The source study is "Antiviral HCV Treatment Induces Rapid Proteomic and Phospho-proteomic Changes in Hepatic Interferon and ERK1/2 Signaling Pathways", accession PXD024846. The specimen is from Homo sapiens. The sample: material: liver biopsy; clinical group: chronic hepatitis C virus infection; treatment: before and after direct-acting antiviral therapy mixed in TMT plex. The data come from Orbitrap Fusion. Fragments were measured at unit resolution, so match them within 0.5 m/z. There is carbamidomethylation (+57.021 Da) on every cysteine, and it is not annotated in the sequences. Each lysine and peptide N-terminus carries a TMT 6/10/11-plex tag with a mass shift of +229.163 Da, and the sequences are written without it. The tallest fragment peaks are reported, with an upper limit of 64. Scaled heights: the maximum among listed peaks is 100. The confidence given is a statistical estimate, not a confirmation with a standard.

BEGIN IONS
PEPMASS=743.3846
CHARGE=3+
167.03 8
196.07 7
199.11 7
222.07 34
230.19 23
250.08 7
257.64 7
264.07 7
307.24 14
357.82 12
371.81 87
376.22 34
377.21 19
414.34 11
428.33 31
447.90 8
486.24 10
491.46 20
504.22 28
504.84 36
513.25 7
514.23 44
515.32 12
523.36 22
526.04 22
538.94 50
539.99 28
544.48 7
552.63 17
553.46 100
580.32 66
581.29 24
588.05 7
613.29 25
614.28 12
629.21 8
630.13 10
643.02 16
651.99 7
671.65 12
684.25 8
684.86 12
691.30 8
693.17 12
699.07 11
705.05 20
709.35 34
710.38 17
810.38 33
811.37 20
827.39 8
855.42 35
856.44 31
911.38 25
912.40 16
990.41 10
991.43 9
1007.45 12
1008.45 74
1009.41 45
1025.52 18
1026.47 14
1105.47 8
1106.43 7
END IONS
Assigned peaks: 376.22: y1+ +K | 523.36: y2+ +F | 580.32: y3+ +G | 709.35: y4+ +E | 810.38: y5+ +T | 911.38: y6+ +T | 1008.45: y7+ +P | 504.84: y7++ | 553.46: y8++ +P | 514.23: b2+ +FH | 257.64: b2++ | 613.29: b3+ +V | 307.24: b3++ | 371.81: b4++ +E | 855.42: b5+ +L | 428.33: b5++ | 691.30: y4-H2O+ | 544.48: y8-H2O++ | 588.05: y9-H3PO4++ | 1025.52: b7-H3PO4+ | 513.25: b7-H3PO4++ | 486.24: a2+ | 827.39: a5+ | 1105.47: y8+ or b7-H2O+ | 515.32: b2+ isotope | 581.29: y3+ isotope | 614.28: b3+ isotope | 710.38: y4+ isotope | 811.37: y5+ isotope | 912.40: y6+ isotope | 1009.41: y7+ isotope | 1026.47: b7-H3PO4+ isotope
Best candidate: FHVELTS[+79.9663]PPTTEGFK
Estimated probability: 85%
Other possibilities: FHVELT[+79.9663]SPPTTEGFK, 10%
The fragments leave the site open.
Molecular formula: C94[13C]8H157N20[15N]2O31P; Monoisotopic mass: 2227.1332 Da; Share of listed intensity explained: 65%; Bonds covered: 12 of 14; Protein match: Glycogen [starch] synthase, liver (GYS2, P54840); Location: 621-635; Species: Homo sapiens; Observed mass: 2227.132 Da; Residues the ladder does not order: F1-H2, T6-S7